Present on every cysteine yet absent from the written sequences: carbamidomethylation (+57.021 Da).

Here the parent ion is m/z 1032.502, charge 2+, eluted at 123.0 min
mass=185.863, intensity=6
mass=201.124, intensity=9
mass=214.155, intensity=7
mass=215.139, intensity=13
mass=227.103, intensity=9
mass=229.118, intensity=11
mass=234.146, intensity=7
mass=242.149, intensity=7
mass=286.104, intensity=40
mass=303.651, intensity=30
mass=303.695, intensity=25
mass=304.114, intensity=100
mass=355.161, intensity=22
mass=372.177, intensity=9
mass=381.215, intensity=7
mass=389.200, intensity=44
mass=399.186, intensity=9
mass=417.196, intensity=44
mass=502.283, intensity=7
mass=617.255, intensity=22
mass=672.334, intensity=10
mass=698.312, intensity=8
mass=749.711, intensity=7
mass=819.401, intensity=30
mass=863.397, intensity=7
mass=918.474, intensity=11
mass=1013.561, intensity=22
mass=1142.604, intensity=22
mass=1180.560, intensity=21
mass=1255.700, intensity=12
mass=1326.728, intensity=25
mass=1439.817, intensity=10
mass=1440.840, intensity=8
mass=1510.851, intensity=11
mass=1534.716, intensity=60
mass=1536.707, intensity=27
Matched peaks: y2 = 234.146; y3 = 381.215; y5 = 672.334; y6 = 819.401; y7 = 918.474; y9 = 1180.560; y12 = 1534.716; b3 = 304.114; b4 = 417.196; b3-18 = 286.104; b4-18 = 399.186; a4 = 389.200; int(DI-28) = 201.124; int(PE) = 227.103; int(DI) = 229.118; int(PEQ) = 355.161; int(PEQFD) = 617.255
Call: TSDILPEQFDVFYQFSK, 99%
Formula: C97H138N20O30
Theoretical neutral mass: 2062.9888 Da
Cleavages seen: 9 of 16
Protein's organism: Streptococcus mutans
Observed mass: 2062.989 Da
Order not shown by the fragments: T1-D3, P6-Q8, F9-D10, Y13-Q14, S16-K17

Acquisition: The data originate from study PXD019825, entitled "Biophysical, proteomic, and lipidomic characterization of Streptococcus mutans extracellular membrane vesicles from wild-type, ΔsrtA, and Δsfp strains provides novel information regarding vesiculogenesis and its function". This sample is of Streptococcus mutans serotype C origin. Sample details: material: cytoplasmic membrane; medium: Terleckyj defined medium; genotype: wild type. Protease for the digest: trypsin. Note that the instrument was Q Exactive HF.